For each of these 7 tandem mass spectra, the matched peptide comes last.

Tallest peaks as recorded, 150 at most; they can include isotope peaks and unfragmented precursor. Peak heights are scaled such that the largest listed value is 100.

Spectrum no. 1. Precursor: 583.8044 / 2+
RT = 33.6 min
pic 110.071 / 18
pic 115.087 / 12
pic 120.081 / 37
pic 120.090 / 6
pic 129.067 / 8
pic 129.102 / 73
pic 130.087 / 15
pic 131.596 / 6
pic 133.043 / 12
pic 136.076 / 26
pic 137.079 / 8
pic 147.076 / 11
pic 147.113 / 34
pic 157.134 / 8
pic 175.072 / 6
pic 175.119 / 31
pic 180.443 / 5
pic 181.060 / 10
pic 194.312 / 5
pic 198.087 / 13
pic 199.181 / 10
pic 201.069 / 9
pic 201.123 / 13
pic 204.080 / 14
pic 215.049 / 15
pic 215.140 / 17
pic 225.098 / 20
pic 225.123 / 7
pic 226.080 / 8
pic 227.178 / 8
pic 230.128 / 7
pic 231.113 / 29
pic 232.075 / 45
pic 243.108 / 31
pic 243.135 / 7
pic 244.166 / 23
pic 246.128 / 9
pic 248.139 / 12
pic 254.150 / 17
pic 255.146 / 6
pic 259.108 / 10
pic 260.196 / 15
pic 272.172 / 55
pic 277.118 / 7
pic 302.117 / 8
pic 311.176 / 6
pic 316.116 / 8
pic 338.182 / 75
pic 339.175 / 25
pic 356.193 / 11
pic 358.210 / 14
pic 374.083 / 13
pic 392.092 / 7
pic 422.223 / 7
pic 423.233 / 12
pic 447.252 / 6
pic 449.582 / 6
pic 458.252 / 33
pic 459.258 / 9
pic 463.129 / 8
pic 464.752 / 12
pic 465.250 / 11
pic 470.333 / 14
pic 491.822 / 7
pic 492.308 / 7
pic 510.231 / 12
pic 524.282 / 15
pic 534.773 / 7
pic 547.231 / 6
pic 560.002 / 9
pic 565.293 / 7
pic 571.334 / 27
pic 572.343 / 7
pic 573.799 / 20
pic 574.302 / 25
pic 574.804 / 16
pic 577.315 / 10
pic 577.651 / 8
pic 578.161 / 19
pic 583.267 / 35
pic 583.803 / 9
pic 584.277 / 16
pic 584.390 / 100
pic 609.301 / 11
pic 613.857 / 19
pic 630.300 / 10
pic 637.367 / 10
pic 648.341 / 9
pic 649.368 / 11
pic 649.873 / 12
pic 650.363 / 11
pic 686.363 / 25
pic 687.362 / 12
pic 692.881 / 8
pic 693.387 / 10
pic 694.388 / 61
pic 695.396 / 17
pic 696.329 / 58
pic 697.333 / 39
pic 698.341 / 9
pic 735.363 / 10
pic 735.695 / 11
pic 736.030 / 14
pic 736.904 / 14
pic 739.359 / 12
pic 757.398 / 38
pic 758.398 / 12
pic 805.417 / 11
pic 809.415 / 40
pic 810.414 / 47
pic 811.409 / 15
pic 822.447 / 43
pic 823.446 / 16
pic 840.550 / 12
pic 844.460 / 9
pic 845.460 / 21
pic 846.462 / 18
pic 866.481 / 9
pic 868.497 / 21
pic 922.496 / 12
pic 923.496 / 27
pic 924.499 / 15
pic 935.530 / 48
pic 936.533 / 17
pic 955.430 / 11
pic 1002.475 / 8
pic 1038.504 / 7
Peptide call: AC(+57.02)LQGITFTR [0.99]
Modified residues: carbamidomethylation on C2
Annotated peaks:
120.08  imm(F)
133.04  imm(C(cam))
175.12  y1+
204.08  a2+
232.08  b2+
423.23  y3+
524.28  y4+
583.80  precursor++
637.37  y5+
694.39  y6+
695.40  y6+ iso1
805.42  y7-NH3+
822.45  y7+
823.45  y7+ iso1
935.53  y8+
936.53  y8+ iso1

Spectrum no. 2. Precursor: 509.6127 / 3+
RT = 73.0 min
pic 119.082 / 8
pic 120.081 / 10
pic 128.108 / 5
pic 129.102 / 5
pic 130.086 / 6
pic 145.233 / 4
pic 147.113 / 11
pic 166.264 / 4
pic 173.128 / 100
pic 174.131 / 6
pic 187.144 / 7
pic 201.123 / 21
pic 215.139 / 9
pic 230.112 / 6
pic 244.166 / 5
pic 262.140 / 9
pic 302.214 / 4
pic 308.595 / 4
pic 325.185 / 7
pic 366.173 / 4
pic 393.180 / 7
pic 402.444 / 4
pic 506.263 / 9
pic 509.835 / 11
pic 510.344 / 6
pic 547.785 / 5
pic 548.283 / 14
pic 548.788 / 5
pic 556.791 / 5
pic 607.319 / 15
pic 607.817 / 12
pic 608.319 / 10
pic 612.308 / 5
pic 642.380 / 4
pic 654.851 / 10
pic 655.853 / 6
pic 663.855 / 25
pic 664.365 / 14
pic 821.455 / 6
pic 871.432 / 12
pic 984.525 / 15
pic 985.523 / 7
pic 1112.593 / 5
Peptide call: SILTQIDHILMDK [0.99]
Modified residues: none
Annotated peaks:
129.10  y1-H2O+
130.09  y1-NH3+
147.11  y1+
173.13  a2+
174.13  a2+ iso1
187.14  int(LT-CO)
201.12  b2+
215.14  int(LT)
230.11  int(TQ)
262.14  y2+
393.18  y3+
506.26  y4+
547.79  y9-H2O++
548.28  y9-NH3++
548.79  y9-NH3++ iso1
556.79  y9++
607.32  y10++
607.82  y10++ iso1
608.32  y10++ iso2
654.85  y11-H2O++
663.86  y11++
871.43  y7+
984.53  y8+
985.52  y8+ iso1
1112.59  y9+

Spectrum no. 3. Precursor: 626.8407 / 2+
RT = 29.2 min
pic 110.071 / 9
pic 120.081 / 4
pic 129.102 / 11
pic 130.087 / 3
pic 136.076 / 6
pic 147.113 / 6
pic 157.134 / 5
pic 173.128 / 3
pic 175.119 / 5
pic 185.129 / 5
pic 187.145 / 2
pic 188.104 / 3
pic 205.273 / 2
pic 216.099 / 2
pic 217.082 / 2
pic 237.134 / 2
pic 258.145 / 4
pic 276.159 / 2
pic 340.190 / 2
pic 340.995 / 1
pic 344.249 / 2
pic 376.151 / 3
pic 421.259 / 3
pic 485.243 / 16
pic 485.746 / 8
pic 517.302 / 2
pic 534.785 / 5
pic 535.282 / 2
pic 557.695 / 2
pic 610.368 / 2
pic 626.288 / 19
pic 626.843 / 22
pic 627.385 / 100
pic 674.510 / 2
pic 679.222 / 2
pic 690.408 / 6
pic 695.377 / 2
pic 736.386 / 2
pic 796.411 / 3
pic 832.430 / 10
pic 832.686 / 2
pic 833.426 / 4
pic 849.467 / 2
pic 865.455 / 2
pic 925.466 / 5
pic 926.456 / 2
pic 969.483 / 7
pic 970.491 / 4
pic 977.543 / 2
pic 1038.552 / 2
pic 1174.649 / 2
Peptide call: ALVHWELQEK [0.99]
Modified residues: none
Annotated peaks:
110.07  imm(H)
129.10  y1-H2O+
130.09  y1-NH3+
147.11  y1+
157.13  a2+
185.13  b2+
258.15  y2-H2O+
276.16  y2+
421.26  b4+
485.24  y7++
485.75  y7++ iso1
517.30  y4+
534.79  y8++
535.28  y8++ iso1
626.84  precursor++
736.39  b6+
832.43  y6+
849.47  b7+
969.48  y7+
970.49  y7+ iso1
977.54  b8+

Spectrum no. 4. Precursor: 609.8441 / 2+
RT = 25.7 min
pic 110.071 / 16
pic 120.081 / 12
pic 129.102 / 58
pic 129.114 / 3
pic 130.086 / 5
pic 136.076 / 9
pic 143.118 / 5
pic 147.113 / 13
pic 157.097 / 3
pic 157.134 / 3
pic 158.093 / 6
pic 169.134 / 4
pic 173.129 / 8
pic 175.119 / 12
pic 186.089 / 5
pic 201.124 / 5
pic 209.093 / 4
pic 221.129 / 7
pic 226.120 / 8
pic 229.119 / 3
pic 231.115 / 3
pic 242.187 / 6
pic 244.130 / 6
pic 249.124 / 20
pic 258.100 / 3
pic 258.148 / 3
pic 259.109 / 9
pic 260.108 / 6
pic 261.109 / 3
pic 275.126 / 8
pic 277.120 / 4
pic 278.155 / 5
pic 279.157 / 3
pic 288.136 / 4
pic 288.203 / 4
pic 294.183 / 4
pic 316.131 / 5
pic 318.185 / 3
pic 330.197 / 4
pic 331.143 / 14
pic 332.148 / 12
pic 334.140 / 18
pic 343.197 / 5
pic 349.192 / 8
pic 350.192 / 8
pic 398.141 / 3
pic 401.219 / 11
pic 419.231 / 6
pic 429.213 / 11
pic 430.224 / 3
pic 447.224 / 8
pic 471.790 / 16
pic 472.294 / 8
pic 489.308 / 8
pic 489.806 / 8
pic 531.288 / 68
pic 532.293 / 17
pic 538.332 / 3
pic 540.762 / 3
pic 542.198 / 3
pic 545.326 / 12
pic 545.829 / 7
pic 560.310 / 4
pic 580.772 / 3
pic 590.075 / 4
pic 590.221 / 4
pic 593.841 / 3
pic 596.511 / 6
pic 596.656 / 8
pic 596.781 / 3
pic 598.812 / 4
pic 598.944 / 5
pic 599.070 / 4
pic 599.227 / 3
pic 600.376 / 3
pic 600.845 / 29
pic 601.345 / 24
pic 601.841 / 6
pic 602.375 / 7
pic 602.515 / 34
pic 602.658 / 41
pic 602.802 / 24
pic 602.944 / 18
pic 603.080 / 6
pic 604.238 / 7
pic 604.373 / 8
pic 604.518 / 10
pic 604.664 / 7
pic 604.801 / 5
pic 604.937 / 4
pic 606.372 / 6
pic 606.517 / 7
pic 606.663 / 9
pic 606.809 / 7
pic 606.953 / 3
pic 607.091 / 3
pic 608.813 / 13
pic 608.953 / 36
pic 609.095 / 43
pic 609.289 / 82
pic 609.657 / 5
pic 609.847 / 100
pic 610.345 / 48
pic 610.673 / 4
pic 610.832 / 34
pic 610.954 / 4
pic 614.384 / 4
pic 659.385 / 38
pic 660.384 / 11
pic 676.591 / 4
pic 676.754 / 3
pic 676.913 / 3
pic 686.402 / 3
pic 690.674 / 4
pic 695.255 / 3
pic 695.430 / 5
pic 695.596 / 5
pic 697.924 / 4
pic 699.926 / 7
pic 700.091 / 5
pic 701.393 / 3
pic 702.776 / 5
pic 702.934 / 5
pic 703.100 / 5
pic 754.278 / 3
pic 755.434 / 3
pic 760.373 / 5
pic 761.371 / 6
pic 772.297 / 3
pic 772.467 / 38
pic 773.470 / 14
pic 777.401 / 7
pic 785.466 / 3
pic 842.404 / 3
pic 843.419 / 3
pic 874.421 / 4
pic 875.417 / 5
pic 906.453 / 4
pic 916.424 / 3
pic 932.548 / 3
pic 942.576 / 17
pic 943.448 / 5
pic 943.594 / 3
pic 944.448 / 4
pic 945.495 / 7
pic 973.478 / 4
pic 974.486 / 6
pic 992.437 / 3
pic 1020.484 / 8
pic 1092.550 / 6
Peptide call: EFGLLKPTSAR [0.99]
Modified residues: none
Annotated peaks:
120.08  imm(F)
129.11  imm(R)
158.09  y1-NH3+
175.12  y1+
249.12  a2+
259.11  b2-H2O+
277.12  b2+
316.13  b3-H2O+
330.20  y6++
334.14  b3+
419.23  a4+
429.21  b4-H2O+
447.22  b4+
471.79  y9++
472.29  y9++ iso1
531.29  y5+
532.29  y5+ iso1
545.33  y10++
545.83  y10++ iso1
560.31  b5+
600.85  precursor-H2O++
601.35  precursor-H2O++ iso1
601.84  precursor-H2O++ iso2
609.85  precursor++
610.35  precursor++ iso1
659.39  y6+
660.38  y6+ iso1
755.43  y7-NH3+
772.47  y7+
773.47  y7+ iso1
942.58  y9+

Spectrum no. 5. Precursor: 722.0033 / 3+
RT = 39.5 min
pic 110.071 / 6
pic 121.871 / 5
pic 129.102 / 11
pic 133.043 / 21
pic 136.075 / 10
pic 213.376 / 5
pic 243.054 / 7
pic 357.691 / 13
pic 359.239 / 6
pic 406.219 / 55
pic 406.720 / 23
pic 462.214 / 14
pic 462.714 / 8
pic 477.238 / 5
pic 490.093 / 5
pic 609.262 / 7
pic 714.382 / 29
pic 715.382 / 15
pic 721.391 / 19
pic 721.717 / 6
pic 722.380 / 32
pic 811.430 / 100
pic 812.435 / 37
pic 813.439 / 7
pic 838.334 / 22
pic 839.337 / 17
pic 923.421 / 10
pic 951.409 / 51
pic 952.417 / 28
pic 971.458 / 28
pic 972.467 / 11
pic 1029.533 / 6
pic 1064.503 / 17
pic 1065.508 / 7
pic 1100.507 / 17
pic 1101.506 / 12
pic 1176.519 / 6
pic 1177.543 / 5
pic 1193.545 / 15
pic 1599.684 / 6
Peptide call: NDIHEDNLLEC(+57.02)PPEELAR [0.90]
Modified residues: carbamidomethylation on C11
Annotated peaks:
110.07  imm(H)
133.04  imm(C(cam))
357.69  y6++
359.24  y3+
406.22  y7++
406.72  y7++ iso1
462.21  b4-H2O+
477.24  y8-H2O++
609.26  b5+
714.38  y6+
715.38  y6+ iso1
811.43  y7+
812.44  y7+ iso1
813.44  y7+ iso2
838.33  b7+
839.34  b7+ iso1
923.42  a8+
951.41  b8+
952.42  b8+ iso1
971.46  y8+
972.47  y8+ iso1
1064.50  b9+
1065.51  b9+ iso1
1100.51  y9+
1101.51  y9+ iso1
1176.52  b10-NH3+
1193.55  b10+

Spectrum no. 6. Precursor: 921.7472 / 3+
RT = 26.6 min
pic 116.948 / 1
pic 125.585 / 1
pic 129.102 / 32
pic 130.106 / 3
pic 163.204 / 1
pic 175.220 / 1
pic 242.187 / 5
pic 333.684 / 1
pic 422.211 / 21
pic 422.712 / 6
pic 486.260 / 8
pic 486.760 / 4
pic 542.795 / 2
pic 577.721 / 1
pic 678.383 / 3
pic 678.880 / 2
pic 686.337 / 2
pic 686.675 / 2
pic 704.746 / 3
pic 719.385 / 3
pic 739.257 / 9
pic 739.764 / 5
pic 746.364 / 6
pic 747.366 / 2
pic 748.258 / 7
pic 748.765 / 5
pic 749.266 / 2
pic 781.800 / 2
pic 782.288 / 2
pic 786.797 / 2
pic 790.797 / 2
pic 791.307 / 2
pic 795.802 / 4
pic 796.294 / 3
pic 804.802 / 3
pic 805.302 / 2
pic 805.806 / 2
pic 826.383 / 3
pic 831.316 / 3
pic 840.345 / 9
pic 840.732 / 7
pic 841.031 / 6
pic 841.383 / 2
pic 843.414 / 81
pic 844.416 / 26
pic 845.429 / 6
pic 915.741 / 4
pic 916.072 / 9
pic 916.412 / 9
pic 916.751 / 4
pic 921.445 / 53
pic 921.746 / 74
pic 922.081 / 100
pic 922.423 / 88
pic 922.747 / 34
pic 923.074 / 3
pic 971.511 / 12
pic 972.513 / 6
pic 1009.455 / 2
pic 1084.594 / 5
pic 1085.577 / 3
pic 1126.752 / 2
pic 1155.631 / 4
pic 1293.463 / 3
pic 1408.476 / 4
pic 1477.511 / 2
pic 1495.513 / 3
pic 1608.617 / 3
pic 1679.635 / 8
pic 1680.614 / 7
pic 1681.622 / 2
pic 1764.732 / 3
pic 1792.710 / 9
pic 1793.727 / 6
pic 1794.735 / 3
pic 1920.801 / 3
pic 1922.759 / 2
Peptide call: EDSMEDRGEEDDSLAIKPPQQMSR [0.90]
Modified residues: none
Annotated peaks:
242.19  int(IK)
422.21  y7++
422.71  y7++ iso1
486.26  y8++
486.76  y8++ iso1
542.80  y9++
678.38  y12++
678.88  y12++ iso1
704.75  b12++
739.26  b13-H2O++
739.76  b13-H2O++ iso1
746.36  y6+
747.37  y6+ iso1
748.26  b13++
748.77  b13++ iso1
749.27  b13++ iso2
795.80  b14-H2O++
796.29  b14-NH3++
804.80  b14++
805.30  b14++ iso1
805.81  b14++ iso2
826.38  y7-NH3+
831.32  b15-H2O++
843.41  y7+
844.42  y7+ iso1
915.74  precursor-H2O+++
916.07  precursor-NH3+++
916.41  precursor-NH3+++ iso1
916.75  precursor-NH3+++ iso2
921.75  precursor+++
922.08  precursor+++ iso1
922.42  precursor+++ iso2
971.51  y8+
972.51  y8+ iso1
1009.46  b18++
1084.59  y9+
1155.63  y10+
1293.46  b11+
1408.48  b12+
1477.51  b13-H2O+
1495.51  b13+
1608.62  b14+
1679.64  b15+
1764.73  a16+
1792.71  b16+
1793.73  b16+ iso1
1794.74  b16+ iso2
1920.80  b17+

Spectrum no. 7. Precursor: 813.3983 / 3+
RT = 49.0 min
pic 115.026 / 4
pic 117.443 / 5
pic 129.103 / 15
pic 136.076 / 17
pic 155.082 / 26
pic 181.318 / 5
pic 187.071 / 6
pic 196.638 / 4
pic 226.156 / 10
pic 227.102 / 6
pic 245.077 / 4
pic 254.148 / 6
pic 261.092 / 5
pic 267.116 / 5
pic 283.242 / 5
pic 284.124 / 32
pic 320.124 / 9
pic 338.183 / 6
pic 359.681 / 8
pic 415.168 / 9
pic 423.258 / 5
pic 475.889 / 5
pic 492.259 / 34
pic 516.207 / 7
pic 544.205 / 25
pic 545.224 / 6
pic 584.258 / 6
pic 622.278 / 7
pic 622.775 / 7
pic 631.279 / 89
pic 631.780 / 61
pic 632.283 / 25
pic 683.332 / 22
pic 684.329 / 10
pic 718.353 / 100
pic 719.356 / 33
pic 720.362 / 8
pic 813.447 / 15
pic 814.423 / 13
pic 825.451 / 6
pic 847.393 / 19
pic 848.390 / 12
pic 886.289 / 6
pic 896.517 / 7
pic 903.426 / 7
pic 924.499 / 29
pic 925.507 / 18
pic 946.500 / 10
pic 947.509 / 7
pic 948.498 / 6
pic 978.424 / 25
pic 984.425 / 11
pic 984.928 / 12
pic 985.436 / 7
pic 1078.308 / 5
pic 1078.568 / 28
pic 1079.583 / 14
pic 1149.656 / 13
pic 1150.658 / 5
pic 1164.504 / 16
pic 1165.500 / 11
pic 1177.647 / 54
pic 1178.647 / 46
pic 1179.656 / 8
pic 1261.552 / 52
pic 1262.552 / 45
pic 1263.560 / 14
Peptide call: KIPLEDEVPGVPGEMEPEPGYR [0.90]
Modified residues: none
Annotated peaks:
136.08  imm(Y)
155.08  int(PG)
187.07  int(GE)
227.10  int(EP)
245.08  int(ED)
261.09  int(EM)
284.12  int(PGE)
338.18  y2+
359.68  y6++
415.17  int(PGEM)
492.26  y4+
544.21  int(PGEME)
584.26  int(PLEDE)
622.28  y11-H2O++
622.78  y11-NH3++
631.28  y11++
631.78  y11++ iso1
632.28  y11++ iso2
718.35  y6+
719.36  y6+ iso1
720.36  y6+ iso2
825.45  b7+
847.39  y7+
848.39  y7+ iso1
924.50  b8+
925.51  b8+ iso1
978.42  y8+
1078.57  b10+
1149.66  a11+
1150.66  a11+ iso1
1164.50  y10+
1165.50  y10+ iso1
1177.65  b11+
1178.65  b11+ iso1
1179.66  b11+ iso2
1261.55  y11+
1262.55  y11+ iso1
1263.56  y11+ iso2

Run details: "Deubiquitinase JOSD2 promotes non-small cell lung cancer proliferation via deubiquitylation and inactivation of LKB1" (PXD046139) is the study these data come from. The sample was obtained from Homo sapiens. The study asks how the deubiquitinase JOSD2 promotes non-small cell lung cancer growth, and it identifies LKB1 as a substrate whose kinase activity JOSD2 suppresses. Experimental condition: material: cell lysate affinity pull-down. For digestion, trypsin was used. Fragmentation was carried out by HCD, with Q Exactive Plus as the instrument.